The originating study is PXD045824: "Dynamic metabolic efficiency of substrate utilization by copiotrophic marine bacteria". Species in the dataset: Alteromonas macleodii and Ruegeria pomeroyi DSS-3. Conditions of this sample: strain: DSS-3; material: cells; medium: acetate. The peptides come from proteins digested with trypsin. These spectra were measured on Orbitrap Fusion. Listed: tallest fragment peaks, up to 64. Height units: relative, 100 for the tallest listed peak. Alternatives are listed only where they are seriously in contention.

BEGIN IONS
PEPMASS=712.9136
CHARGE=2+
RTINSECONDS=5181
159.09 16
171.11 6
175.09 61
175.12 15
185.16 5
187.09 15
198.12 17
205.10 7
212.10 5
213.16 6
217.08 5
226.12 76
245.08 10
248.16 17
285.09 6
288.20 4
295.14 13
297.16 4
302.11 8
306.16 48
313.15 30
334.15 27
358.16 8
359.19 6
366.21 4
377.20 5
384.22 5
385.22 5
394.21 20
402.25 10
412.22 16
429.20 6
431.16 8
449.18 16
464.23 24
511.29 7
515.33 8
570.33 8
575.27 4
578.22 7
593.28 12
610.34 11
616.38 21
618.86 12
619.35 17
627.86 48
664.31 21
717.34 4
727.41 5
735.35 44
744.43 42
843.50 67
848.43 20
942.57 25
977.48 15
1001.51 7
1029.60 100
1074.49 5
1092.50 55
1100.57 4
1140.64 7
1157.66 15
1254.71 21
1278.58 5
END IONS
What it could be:
#1 AVPQSVVQTINIR	near certain
Formula: C62H109N19O19
Calculated monoisotopic mass: 1423.8147 Da
Error: -1.4 ppm
Matched intensity: 44%
Protein match: Heat shock protein, Hsp20 family (SPO0895, Q5LV07)
Position in protein: 123-135
Taxon: Ruegeria pomeroyi
Observed mass: 1423.813 Da
Residues the ladder does not order: A1-V2
Peak labels:
175.12,y1
288.20,y2
402.25,y3
515.33,y4
616.38,y5
744.43,y6
843.50,y7
942.57,y8
1029.60,y9
1157.66,y10
1254.71,y11
627.86,y11++
171.11,b2
385.22,y3-NH3
727.41,y6-NH3
1140.64,y10-NH3
570.33,y10-H2O++
618.86,y11-H2O++
619.35,y11-NH3++
295.14,int. PQS-H2O
313.15,int. PQS
412.22,int. VPQS
511.29,int. PQSVV
Probably mixed in: FWDEIAAESETK [z=2] - y2 248.16, b2 334.15, y3 377.20, b3 449.18, y4 464.23, b4 578.22, y5 593.28, y6 664.31, y7 735.35, y8 848.43, y9 977.48, y10 1092.50, y11 1278.58